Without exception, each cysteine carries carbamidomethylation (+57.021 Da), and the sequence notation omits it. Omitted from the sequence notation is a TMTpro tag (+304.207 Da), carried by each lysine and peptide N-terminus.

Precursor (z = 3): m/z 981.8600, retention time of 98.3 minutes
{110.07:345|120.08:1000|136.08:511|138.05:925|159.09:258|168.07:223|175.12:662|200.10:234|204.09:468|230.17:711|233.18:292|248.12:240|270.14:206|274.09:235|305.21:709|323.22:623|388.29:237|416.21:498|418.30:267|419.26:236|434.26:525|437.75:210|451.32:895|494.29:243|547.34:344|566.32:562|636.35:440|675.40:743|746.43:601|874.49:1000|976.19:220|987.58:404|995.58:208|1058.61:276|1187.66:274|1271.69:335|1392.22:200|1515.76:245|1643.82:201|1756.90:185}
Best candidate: ELQAQIAELQEDFESE[+14.0157]KASR
Probability: 80%
Observed mass: 2942.558 Da
Fragment ions:
mz,ion
175.12,y1
995.58,y6
1271.69,y8
636.35,y8^2
1515.76,y10
1643.82,y11
1756.90,y12
434.26,b1
547.34,b2
675.40,b3
746.43,b4
874.49,b5
987.58,b6
1058.61,b7
1187.66,b8
976.19,p-17^3
200.10,int QA
120.08,imm F
305.21,cleaved tag

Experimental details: Sample source (organism): Homo sapiens. The protein sample was treated with trypsin for digestion. The peptide ions were fragmented by HCD; the mass spectrometer was Orbitrap Exploris 480.